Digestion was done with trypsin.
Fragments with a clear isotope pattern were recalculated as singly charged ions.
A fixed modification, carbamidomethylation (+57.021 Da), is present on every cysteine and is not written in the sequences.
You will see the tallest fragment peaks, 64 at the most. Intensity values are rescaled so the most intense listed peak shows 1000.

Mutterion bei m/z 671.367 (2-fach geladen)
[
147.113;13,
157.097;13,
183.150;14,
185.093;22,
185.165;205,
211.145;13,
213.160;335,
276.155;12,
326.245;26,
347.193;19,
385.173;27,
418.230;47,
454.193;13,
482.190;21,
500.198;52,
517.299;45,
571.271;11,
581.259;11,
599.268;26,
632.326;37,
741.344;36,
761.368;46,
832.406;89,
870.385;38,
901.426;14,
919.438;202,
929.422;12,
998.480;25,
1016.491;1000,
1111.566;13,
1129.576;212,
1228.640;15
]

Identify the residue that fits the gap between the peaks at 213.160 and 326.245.
Between the peaks lies a gap of 113.085, matching leucine or isoleucine (L/I), for which the residue mass is 113.084.

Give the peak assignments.
147.113 y1
157.097 internal PS-CO
183.150 internal LP-CO
185.093 internal PS
185.165 a2
211.145 internal LP
213.160 b2
276.155 y2
326.245 b3
347.193 y3
385.173 internal PSAE
418.230 y4
500.198 internal PSAED
517.299 y5
599.268 internal PSAEDV
632.326 y6
761.368 y7
832.406 y8
901.426 y9-H2O
919.438 y9
998.480 y10-H2O
1016.491 y10
1111.566 y11-H2O
1129.576 y11
1228.640 y12

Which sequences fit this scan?
1. IVLPSAEDVAAEK 99%